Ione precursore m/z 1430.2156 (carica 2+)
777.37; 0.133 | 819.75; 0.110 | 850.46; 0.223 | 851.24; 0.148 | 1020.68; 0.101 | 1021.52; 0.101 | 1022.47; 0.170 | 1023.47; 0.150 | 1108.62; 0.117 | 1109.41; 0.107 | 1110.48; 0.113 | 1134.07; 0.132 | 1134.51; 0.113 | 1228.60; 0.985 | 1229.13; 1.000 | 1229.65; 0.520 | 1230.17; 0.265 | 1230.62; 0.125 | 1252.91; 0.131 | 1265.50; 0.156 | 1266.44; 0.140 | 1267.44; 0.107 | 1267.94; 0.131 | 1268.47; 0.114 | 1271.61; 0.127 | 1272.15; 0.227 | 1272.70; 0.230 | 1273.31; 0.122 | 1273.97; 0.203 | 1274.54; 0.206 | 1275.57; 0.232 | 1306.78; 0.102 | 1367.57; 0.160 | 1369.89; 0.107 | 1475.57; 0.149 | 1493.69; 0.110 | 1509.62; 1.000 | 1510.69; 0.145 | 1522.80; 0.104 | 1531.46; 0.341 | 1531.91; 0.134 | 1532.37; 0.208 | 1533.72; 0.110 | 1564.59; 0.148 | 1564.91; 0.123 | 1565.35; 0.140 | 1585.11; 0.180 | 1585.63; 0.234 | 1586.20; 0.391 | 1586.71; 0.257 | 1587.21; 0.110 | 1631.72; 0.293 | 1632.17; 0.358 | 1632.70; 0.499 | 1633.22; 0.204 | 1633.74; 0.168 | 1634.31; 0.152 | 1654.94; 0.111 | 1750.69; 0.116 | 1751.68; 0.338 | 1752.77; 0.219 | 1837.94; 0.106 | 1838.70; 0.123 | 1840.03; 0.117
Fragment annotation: none
Sequence: unknown
Observed mass: 2858.417 Da

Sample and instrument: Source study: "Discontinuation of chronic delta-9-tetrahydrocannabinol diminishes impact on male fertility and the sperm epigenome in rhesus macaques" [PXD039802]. The sample was prepared from Macaca mulatta. Sample details: run type: fraction series; material: seminal fluid; mixed conditions: pre-THC, moderate THC, heavy THC and post-discontinuation samples plus pooled reference. The sample was digested using trypsin. Which instrument? Orbitrap Fusion. Fragment masses are of low resolution, good to about 0.5 m/z.